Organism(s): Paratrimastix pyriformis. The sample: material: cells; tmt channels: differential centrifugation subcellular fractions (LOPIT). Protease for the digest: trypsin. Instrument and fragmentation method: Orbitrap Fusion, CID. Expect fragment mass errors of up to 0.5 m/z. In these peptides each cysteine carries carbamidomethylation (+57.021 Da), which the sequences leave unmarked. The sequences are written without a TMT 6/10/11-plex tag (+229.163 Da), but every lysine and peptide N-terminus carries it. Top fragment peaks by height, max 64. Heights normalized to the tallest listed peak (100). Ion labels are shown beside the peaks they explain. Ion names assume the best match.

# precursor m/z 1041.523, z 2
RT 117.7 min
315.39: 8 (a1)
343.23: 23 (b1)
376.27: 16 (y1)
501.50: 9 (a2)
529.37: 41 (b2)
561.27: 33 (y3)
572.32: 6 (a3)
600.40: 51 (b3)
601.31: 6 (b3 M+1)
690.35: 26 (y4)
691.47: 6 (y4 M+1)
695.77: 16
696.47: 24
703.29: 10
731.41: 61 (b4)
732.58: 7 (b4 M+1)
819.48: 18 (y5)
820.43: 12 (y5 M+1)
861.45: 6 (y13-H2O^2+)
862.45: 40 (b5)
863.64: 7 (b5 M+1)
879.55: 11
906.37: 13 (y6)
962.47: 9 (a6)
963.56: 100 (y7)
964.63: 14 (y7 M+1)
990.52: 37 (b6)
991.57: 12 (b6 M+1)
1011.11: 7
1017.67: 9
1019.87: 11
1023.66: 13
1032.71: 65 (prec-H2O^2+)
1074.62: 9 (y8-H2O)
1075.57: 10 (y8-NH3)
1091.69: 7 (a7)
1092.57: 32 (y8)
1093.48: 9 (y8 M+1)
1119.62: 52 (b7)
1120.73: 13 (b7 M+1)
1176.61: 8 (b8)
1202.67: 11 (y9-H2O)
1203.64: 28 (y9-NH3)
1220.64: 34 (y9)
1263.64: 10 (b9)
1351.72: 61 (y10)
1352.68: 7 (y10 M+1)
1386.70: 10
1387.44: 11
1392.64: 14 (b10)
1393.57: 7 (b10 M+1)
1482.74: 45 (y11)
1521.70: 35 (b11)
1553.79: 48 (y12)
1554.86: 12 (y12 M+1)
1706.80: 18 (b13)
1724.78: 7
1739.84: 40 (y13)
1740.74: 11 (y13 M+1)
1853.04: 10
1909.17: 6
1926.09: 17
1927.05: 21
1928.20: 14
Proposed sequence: LWAMMQEGSEEGQK
How sure: 0.99
Next best: -
Modifications: only the fixed ones
Elemental formula: C84[13C]8H146N20[15N]2O28S2
Monoisotopic mass: 2081.0327 Da
Backbone bonds with an ion: 12 of 13
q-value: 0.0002
Organism: Paratrimastix pyriformis
Observed mass: 2081.031 Da